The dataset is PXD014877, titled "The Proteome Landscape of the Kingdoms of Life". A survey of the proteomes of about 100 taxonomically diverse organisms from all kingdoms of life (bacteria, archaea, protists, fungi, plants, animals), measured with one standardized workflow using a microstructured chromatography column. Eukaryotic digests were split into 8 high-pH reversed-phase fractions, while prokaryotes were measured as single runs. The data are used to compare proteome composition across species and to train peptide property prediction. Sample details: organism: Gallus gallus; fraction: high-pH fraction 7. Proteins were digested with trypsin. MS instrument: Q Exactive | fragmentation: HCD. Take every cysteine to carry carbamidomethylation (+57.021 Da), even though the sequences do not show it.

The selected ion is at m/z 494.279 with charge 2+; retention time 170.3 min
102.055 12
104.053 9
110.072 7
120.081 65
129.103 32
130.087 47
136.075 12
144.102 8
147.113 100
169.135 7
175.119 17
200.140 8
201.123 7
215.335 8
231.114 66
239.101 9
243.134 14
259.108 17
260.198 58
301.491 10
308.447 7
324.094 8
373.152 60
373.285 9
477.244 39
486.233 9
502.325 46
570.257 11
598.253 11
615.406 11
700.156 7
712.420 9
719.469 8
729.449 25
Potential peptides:
* [Gln->pyro-Glu]-QFNLEIIK, near certain, 99%
Modified residues: cyclisation to pyroglutamate on the N-terminus
Elemental formula: C47H74N10O13
Theoretical neutral mass: 986.5437 Da
Explained intensity: 76%
Bonds covered: 6 of 7
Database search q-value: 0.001
Ion assignments: {"imm. E": 102.055, "imm. F": 120.081, "y1-H2O": 129.103, "y1-NH3": 130.087, "y1": 147.113, "a2": 231.114, "internal LE": 243.134, "b2": 259.108, "y2": 260.198, "b3": 373.152, "y3": 373.285, "b4": 486.233, "y4": 502.325, "b5-NH3": 598.253, "y5": 615.406, "y6-NH3": 712.420, "y6": 729.449}